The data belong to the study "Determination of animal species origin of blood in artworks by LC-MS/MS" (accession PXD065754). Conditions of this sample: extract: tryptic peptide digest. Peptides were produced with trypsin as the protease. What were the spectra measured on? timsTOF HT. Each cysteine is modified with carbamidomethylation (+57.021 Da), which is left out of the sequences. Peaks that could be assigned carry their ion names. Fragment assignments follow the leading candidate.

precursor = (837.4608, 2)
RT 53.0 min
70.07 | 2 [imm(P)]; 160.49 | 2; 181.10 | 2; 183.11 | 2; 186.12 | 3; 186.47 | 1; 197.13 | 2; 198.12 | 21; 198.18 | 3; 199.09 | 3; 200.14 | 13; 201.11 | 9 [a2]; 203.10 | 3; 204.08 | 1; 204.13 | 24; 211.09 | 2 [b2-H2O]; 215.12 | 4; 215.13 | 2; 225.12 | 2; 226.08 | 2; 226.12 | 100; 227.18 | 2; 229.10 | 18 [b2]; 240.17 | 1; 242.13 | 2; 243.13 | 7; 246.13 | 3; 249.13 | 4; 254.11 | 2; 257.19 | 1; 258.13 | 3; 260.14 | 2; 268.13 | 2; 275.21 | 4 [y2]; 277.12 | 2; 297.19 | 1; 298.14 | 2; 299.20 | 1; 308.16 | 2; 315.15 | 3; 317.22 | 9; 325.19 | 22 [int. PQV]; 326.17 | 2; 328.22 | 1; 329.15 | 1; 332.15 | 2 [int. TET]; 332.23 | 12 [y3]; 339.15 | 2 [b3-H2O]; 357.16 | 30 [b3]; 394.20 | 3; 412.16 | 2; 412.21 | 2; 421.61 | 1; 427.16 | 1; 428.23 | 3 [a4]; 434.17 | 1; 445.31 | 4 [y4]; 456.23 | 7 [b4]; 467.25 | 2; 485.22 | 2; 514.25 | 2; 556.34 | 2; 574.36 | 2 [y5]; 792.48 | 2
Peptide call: MPQVSTETLLEIGKK
Estimated confidence: almost certain, 99%
Modifications: none
Precursor error: +0.1 ppm
Backbone bonds with an ion: 7 of 14
Protein match: Albumin (LOC106041911, A0A8B9EC57)
Observed mass: 1672.907 Da
Order not shown by the fragments: M1-P2, S5-L10